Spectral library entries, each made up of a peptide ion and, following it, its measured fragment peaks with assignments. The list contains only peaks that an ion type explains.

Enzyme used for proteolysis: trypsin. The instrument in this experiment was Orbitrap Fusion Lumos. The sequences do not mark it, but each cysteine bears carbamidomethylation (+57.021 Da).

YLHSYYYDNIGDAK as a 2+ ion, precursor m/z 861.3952
147.112 79% y1
218.149 91% y2
390.198 63% y4
396.202 44% b3-H2O
414.212 100% b3
503.279 42% y5
714.308 53% y12-H2O^2
732.350 45% y7
827.371 36% b6
1058.474 52% y9
1221.540 35% y10
1308.575 74% y11
Estimated confidence: very strong